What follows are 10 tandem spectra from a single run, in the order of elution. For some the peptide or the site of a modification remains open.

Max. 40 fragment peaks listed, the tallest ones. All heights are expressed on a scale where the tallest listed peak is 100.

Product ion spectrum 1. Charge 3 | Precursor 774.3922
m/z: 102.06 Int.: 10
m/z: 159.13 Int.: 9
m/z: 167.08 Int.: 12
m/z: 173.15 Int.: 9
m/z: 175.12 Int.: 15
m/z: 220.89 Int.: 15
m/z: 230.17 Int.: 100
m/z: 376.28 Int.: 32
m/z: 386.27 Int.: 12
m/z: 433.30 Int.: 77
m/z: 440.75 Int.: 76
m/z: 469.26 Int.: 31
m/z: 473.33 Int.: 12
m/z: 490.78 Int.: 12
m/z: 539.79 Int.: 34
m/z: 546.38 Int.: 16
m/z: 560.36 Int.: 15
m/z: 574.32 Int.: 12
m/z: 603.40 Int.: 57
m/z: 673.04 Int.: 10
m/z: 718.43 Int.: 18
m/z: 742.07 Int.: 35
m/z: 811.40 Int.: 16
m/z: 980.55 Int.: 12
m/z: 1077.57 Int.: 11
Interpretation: (+229.16)-RGPAGPDGAS(+79.97)PTTEN(+0.98)GLGK(+229.16)
Confidence in the match: high, 90%
PTMs: a TMT 6/10/11-plex tag on the N-terminus, phosphorylation on S10, deamidation on N15 and a TMT 6/10/11-plex tag on K19
Order taken from the database: G2-D7, A9-E14
What each peak is: 102.06 [imm E], 230.17 [tag ion], 376.28 [y1], 386.27 [b1], 433.30 [y2], 440.75 [b7²⁺], 469.26 [b8²⁺], 546.38 [y3], 603.40 [y4], 718.43 [y5], 1077.57 [b10-H3PO4]

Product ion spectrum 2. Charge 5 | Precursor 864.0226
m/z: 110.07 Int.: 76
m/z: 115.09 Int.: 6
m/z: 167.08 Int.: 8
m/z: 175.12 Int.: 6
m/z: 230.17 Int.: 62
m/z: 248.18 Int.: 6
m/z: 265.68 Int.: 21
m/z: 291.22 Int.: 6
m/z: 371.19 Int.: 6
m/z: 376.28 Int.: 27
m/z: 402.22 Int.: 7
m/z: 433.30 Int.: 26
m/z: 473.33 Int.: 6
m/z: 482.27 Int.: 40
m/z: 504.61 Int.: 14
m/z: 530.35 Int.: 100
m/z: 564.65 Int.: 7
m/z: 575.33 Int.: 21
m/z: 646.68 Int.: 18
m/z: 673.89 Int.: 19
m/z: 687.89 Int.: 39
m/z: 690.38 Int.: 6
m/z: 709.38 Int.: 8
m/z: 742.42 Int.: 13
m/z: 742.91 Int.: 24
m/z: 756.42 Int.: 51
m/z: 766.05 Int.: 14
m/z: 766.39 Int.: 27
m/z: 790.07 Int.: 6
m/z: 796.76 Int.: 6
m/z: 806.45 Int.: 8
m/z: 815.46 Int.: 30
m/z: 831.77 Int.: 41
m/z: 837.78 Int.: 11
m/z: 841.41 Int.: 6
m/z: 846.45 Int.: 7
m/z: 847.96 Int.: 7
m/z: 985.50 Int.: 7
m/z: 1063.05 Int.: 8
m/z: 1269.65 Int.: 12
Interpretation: (+229.16)-GDTSTTK(+229.16)PGAHPTLDANGDALGHTAC(+57.02)LQDS(+79.97)PC(+57.02)PGK(+229.16) as its M+1 isotope
Confidence in the match: moderate, 70%
Next best: (+229.16)-GDTSTTK(+229.16)PGAHPT(+79.97)LDAN(+0.98)GDALGHTAC(+57.02)LQDSPC(+57.02)PGK(+229.16) (very low, 5%); (+229.16)-GDTSTTK(+229.16)PGAHPT(+79.97)LDANGDALGHTAC(+57.02)LQDSPC(+57.02)PGK(+229.16) as its M+1 isotope (very low, 5%); something else (very low, 20%)
What each peak is under the best match: 110.07 [imm H], 230.17 [tag ion], 265.68 [y3²⁺], 376.28 [y1], 402.22 [b2], 433.30 [y2], 504.61 [b11³⁺], 530.35 [y3], 575.33 [b7²⁺], 646.68 [b15³⁺], 687.89 [b10²⁺], 690.38 [y4], 756.42 [b11²⁺]

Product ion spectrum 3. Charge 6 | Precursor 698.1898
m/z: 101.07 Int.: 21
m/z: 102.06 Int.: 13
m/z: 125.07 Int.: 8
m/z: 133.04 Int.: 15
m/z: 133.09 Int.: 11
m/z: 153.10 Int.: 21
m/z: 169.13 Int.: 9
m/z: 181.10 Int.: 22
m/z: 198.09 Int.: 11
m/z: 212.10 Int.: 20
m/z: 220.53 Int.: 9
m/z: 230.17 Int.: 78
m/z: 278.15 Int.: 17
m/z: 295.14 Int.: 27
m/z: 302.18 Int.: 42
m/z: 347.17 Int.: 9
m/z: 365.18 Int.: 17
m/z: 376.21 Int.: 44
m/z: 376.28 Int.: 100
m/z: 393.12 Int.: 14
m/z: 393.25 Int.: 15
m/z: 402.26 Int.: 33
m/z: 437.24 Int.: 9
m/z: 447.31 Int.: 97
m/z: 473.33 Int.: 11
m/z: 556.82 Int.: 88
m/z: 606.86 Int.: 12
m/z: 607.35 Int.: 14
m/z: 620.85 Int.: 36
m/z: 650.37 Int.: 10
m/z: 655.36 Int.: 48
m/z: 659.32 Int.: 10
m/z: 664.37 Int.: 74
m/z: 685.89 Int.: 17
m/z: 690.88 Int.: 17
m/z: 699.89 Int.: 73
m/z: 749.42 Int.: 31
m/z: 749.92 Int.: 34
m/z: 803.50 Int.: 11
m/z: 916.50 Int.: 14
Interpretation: (+229.16)-EK(+229.16)SPPDQSAVPNT(+79.97)PPST(+79.97)PVK(+229.16)LEEAGDGC(+57.02)AK(+229.16) as its M+1 isotope
Confidence in the match: very low, 35%
Next best: (+229.16)-EK(+229.16)SPPDQS(+79.97)AVPNT(+79.97)PPSTPVK(+229.16)LEEAGDGC(+57.02)AK(+229.16) as its M+1 isotope (very low, 10%); (+229.16)-EK(+229.16)SPPDQSAVPNT(+79.97)PPS(+79.97)TPVK(+229.16)LEEAGDGC(+57.02)AK(+229.16) as its M+1 isotope (very low, 10%); (+229.16)-EK(+229.16)SPPDQS(+79.97)AVPNTPPST(+79.97)PVK(+229.16)LEEAGDGC(+57.02)AK(+229.16) as its M+1 isotope (very low, 10%); something else (very low, 35%)
The fragments leave the site open.
What each peak is under the best match: 101.07 [imm Q], 102.06 [imm E], 133.04 [imm C(cam)], 212.10 [int. PN], 230.17 [tag ion], 376.28 [y1], 393.12 [int. PNT(+79.97)], 393.25 [b3-H2O²⁺], 402.26 [b3²⁺], 447.31 [y2], 556.82 [b6²⁺], 607.35 [y3], 620.85 [b7²⁺], 655.36 [b8-H2O²⁺], 664.37 [y4], 690.88 [b9-H2O²⁺], 699.89 [b9²⁺], 749.42 [b10²⁺], 749.92 [b10²⁺ M+1], 803.50 [b3], 916.50 [y13²⁺]

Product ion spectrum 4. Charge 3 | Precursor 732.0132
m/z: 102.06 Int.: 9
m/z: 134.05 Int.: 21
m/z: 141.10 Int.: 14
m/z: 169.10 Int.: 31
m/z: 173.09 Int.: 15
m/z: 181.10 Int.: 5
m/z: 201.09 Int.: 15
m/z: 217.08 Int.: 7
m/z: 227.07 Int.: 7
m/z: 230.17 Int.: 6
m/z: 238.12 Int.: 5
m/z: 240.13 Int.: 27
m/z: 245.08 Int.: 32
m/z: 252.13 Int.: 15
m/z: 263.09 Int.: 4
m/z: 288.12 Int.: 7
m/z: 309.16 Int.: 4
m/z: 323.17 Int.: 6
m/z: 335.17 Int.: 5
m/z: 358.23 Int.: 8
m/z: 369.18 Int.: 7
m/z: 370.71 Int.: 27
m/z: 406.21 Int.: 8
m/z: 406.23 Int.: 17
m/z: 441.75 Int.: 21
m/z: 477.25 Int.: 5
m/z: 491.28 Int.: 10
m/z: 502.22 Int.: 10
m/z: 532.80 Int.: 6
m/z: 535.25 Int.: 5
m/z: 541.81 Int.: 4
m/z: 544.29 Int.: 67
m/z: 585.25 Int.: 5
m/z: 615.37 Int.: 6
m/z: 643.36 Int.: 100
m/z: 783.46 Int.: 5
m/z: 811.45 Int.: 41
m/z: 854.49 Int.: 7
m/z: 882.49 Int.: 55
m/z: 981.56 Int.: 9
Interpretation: (+229.16)-QADVPAAVTDAAATT(+79.97)PAAED
Confidence in the match: high, 85%
Next best: (+229.16)-QADVPAAVT(+79.97)DAAATTPAAED (very low, 10%); (+229.16)-QADVPAAVTDAAAT(+79.97)TPAAED (very low, 5%)
The fragments leave the site open.
PTMs: a TMT 6/10/11-plex tag on the N-terminus and phosphorylation on T15
Order taken from the database: A2-D3, P5-A6, T9-T15, P16-A18
What each peak is under the best match: 102.06 [imm E], 134.05 [y1], 141.10 [int. PA-CO], 169.10 [int. PA], 173.09 [int. AT], 201.09 [int. AE], 217.08 [int. TD], 230.17 [tag ion], 240.13 [int. PAA], 245.08 [y2-H2O], 263.09 [y2], 288.12 [int. TDA], 358.23 [b1], 369.18 [int. PAAE], 502.22 [y5], 544.29 [b3], 585.25 [y6-H3PO4], 615.37 [a4], 643.36 [b4], 783.46 [a6], 811.45 [b6], 854.49 [a7], 882.49 [b7], 981.56 [b8]

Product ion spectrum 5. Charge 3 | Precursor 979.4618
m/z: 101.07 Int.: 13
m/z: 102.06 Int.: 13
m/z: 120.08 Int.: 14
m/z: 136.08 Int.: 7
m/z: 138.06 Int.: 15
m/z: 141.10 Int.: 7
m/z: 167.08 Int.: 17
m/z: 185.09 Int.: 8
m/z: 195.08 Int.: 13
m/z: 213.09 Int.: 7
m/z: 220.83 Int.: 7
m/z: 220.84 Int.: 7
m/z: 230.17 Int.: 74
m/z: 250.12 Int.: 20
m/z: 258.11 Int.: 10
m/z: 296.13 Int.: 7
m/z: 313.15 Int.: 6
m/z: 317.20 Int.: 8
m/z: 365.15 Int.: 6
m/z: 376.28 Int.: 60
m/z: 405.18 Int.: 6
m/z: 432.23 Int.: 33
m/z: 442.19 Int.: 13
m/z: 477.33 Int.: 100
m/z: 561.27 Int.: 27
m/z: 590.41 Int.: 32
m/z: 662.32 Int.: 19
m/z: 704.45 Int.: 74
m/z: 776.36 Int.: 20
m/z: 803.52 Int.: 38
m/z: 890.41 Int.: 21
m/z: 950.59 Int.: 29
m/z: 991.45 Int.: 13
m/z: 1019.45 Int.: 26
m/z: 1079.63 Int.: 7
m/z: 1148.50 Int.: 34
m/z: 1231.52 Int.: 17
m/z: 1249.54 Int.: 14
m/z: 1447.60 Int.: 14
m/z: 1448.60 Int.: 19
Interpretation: (+229.16)-SDETNNEETES(+79.97)PSQEFVNITK(+229.16)
Confidence in the match: high, 90%
Next best: (+229.16)-SDETNNEETESPS(+79.97)QEFVNITK(+229.16) (very low, 10%)
The fragments leave the site open.
PTMs: a TMT 6/10/11-plex tag on the N-terminus, phosphorylation on S11 and a TMT 6/10/11-plex tag on K21
Order taken from the database: E10-Q14
What each peak is under the best match: 101.07 [imm Q], 102.06 [imm E], 120.08 [imm F], 167.08 [int. PS-H2O], 185.09 [int. PS], 230.17 [tag ion], 258.11 [int. QE], 313.15 [int. PSQ], 317.20 [b1], 376.28 [y1], 405.18 [int. QEF], 432.23 [b2], 442.19 [int. PSQE], 477.33 [y2], 561.27 [b3], 590.41 [y3], 662.32 [b4], 704.45 [y4], 776.36 [b5], 803.52 [y5], 890.41 [b6], 950.59 [y6], 991.45 [a7], 1019.45 [b7], 1079.63 [y7], 1148.50 [b8], 1231.52 [b9-H2O], 1249.54 [b9], 1447.60 [b11-H3PO4], 1448.60 [b11-H3PO4 M+1]

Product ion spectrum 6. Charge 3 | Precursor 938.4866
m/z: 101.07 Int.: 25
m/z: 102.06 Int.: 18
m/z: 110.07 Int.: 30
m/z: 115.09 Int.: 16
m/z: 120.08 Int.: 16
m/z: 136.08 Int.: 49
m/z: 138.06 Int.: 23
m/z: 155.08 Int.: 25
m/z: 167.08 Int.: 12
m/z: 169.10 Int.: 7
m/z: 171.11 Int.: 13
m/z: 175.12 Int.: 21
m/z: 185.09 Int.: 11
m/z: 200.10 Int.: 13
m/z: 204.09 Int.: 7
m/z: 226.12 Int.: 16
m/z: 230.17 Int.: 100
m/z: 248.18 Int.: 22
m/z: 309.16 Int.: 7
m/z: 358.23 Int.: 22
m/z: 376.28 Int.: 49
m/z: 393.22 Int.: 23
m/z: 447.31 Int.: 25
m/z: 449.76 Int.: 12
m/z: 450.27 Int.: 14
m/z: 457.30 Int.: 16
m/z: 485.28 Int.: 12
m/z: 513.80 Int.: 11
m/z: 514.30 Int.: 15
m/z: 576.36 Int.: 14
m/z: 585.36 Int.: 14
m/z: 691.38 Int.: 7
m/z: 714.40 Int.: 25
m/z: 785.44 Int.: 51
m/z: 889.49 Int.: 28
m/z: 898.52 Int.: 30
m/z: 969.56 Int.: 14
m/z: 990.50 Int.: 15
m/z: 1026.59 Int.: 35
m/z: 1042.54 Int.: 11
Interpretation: (+229.16)-QVQEAIAGISSAAQATS(+79.97)PTDEAK(+229.16) as its M+2 isotope
Confidence in the match: low, 50%
Next best: (+229.16)-QVQEAIAGIS(+79.97)SAAQATSPTDEAK(+229.16) as its M+2 isotope (very low, 20%); (+229.16)-QVQEAIAGISS(+79.97)AAQATSPTDEAK(+229.16) as its M+2 isotope (very low, 15%); (+229.16)-QVQEAIAGISSAAQAT(+79.97)SPTDEAK(+229.16) as its M+2 isotope (very low, 10%)
The fragments leave the site open.
What each peak is under the best match: 101.07 [imm Q], 102.06 [imm E], 230.17 [tag ion], 358.23 [b1], 376.28 [y1], 447.31 [y2], 457.30 [b2], 576.36 [y3], 585.36 [b3], 691.38 [y4], 714.40 [b4], 785.44 [b5], 889.49 [y6], 898.52 [b6], 969.56 [b7], 1026.59 [b8]

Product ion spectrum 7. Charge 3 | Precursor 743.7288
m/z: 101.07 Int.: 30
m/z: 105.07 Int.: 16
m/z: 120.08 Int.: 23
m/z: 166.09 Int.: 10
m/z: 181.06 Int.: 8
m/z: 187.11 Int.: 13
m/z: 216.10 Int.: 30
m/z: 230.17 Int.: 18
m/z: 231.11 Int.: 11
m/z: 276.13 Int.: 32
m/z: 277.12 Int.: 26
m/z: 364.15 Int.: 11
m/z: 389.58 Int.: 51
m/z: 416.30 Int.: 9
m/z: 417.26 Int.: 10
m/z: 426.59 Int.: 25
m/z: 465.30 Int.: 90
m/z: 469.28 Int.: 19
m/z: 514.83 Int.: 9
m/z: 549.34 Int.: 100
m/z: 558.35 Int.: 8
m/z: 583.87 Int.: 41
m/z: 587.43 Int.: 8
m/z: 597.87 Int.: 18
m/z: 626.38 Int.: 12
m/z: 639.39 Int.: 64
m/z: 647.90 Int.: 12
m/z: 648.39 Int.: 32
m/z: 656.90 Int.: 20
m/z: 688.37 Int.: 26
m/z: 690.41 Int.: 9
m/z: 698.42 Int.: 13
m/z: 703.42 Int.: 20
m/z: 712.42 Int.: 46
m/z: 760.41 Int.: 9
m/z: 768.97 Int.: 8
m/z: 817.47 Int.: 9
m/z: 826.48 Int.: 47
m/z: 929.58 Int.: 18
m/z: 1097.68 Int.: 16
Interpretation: (+229.16)-K(+229.16)LGGDVS(+79.97)PTQIDVSQF
Confidence in the match: very high, 99%
PTMs: a TMT 6/10/11-plex tag on the N-terminus, a TMT 6/10/11-plex tag on K1 and phosphorylation on S7
Order taken from the database: L2-D5, S7-Q15
What each peak is: 101.07 [imm Q], 120.08 [imm F], 166.09 [y1], 187.11 [int. VS], 216.10 [int. SQ], 230.17 [tag ion], 276.13 [y2-H2O], 277.12 [y2-NH3], 364.15 [y3-NH3], 465.30 [b5²⁺], 514.83 [b6²⁺], 549.34 [b7-H3PO4²⁺], 587.43 [b1], 597.87 [b8-H3PO4²⁺], 648.39 [b9-H3PO4²⁺], 688.37 [b9-H2O²⁺], 712.42 [b10-H3PO4²⁺], 768.97 [b11-H3PO4²⁺], 826.48 [b12-H3PO4²⁺], 929.58 [b5], 1097.68 [b7-H3PO4]

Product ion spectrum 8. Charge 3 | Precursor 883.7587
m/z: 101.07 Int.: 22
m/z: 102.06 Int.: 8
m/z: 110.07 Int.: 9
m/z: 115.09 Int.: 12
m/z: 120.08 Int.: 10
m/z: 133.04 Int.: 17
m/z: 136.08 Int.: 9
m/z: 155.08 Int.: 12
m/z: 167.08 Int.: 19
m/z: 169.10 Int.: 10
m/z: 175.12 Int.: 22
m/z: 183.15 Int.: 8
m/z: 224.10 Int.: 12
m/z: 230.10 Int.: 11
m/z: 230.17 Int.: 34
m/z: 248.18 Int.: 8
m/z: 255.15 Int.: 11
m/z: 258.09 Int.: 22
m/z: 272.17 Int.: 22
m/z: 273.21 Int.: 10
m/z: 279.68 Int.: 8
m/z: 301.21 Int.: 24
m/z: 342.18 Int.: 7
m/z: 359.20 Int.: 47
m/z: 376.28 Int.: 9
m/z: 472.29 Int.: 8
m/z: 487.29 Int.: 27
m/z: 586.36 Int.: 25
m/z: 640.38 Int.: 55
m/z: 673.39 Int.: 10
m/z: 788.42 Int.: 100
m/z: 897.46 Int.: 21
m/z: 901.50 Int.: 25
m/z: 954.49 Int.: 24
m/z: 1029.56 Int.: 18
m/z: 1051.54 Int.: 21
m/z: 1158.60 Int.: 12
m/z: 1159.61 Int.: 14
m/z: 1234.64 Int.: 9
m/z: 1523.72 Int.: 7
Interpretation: (+229.16)-AWVSDIQEC(+57.02)LS(+79.97)PGPC(+57.02)PAISPR
Confidence in the match: very high, 99%
PTMs: a TMT 6/10/11-plex tag on the N-terminus, carbamidomethylation on C9, phosphorylation on S11 and carbamidomethylation on C15
Order taken from the database: C9-S11, P14-C15, P16-A17
What each peak is: 101.07 [imm Q], 102.06 [imm E], 133.04 [imm C(cam)], 155.08 [int. PG], 169.10 [int. PA], 175.12 [y1], 230.10 [int. PC(+57.02)-CO], 230.17 [tag ion], 255.15 [y2-NH3], 258.09 [int. PC(+57.02)], 272.17 [y2], 273.21 [a1], 301.21 [b1], 342.18 [y3-NH3], 359.20 [y3], 472.29 [y4], 487.29 [b2], 586.36 [b3], 640.38 [y6], 673.39 [b4], 788.42 [b5], 897.46 [y8], 901.50 [b6], 954.49 [y9], 1029.56 [b7], 1051.54 [y10], 1158.60 [b8], 1159.61 [b8 M+1]

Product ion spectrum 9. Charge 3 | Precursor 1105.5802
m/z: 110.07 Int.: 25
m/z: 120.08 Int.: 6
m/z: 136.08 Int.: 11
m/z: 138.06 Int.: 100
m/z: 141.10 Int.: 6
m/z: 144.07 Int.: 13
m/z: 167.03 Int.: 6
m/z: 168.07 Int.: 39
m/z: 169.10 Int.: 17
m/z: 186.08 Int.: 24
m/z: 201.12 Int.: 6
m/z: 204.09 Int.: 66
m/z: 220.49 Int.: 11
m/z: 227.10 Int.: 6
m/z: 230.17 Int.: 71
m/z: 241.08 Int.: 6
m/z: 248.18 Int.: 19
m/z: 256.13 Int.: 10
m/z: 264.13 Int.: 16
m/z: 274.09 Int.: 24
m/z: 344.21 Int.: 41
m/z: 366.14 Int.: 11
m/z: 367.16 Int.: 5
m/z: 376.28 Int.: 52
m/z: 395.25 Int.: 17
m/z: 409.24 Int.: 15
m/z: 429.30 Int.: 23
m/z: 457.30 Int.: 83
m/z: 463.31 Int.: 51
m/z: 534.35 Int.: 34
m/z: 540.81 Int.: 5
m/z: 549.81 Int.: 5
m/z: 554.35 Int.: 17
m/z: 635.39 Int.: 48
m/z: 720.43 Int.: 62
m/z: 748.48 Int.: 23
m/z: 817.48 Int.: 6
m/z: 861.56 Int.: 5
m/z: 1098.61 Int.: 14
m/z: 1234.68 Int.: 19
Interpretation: (+229.16)-NLPPS(+79.97)PPPSPASEQTATVEEDLLTASK(+229.16)
Confidence in the match: very high, 98%
PTMs: a TMT 6/10/11-plex tag on the N-terminus, phosphorylation on S5 and a TMT 6/10/11-plex tag on K27
Order taken from the database: P4-V18, E19-D21
What each peak is: 141.10 [int. PA-CO], 169.10 [int. PA], 201.12 [int. TV], 230.17 [tag ion], 256.13 [int. SPA], 344.21 [b1], 376.28 [y1], 429.30 [a2], 457.30 [b2], 463.31 [y2], 534.35 [y3], 554.35 [b3], 635.39 [y4], 720.43 [b5-H3PO4], 748.48 [y5], 817.48 [b6-H3PO4], 861.56 [y6], 1098.61 [b9-H3PO4], 1234.68 [y9]

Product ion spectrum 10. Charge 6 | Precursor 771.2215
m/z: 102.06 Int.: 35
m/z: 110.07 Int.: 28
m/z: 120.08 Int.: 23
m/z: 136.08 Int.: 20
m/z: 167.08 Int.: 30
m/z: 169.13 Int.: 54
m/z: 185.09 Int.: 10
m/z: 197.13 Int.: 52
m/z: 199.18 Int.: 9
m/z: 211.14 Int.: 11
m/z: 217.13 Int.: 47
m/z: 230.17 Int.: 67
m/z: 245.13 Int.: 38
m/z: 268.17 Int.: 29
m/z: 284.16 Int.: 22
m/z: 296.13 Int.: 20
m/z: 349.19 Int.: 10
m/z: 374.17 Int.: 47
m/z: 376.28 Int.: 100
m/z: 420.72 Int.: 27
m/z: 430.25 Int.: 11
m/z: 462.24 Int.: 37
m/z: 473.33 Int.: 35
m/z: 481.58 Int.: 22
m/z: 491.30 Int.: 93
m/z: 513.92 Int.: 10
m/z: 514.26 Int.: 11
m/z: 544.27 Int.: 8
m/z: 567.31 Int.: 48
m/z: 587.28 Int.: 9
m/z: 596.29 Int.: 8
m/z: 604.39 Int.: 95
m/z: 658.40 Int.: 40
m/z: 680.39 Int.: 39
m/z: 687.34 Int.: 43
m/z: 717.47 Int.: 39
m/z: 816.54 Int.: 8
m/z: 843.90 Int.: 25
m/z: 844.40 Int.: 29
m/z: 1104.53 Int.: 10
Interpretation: (+229.16)-AEHIC(+57.02)TYSLS(+79.97)PSELPVASVEK(+229.16)DSPES(+79.97)PFEVIIDK(+229.16) as its M+1 isotope
Confidence in the match: very low, 20%
Next best: (+229.16)-AEHIC(+57.02)TYSLS(+79.97)PSELPVASVEK(+229.16)DS(+79.97)PESPFEVIIDK(+229.16) as its M+1 isotope (very low, 20%); (+229.16)-AEHIC(+57.02)T(+79.97)YSLSPSELPVASVEK(+229.16)DSPES(+79.97)PFEVIIDK(+229.16) as its M+1 isotope (very low, 15%); (+229.16)-AEHIC(+57.02)T(+79.97)YSLSPSELPVASVEK(+229.16)DS(+79.97)PESPFEVIIDK(+229.16) as its M+1 isotope (very low, 15%); something else (very low, 30%)
The fragments leave the site open.
What each peak is under the best match: 102.06 [imm E], 110.07 [imm H], 120.08 [imm F], 136.08 [imm Y], 167.08 [int. PS-H2O], 169.13 [int. PV-CO], 185.09 [int. PS], 197.13 [int. PV], 211.14 [int. LP], 217.13 [int. PF-CO], 230.17 [tag ion], 245.13 [int. PF], 268.17 [int. PVA], 284.16 [b3²⁺], 374.17 [int. PFE], 376.28 [y1], 420.72 [b5²⁺], 430.25 [b2], 462.24 [b6-H2O²⁺], 491.30 [y2], 567.31 [b3], 587.28 [b8-H2O²⁺], 596.29 [b8²⁺], 604.39 [y3], 680.39 [b4], 687.34 [b10-H3PO4²⁺], 717.47 [y4], 816.54 [y5], 843.90 [b13-H3PO4²⁺], 844.40 [b13-H3PO4²⁺ M+1], 1104.53 [b7]

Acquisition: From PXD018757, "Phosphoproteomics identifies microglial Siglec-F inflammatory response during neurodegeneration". This sample is of Mus musculus origin. Sample details: method: TMT labelled, phosphopeptide enrichment, LC-MS/MS. Digestion was done with trypsin. Ion dissociation was performed by HCD.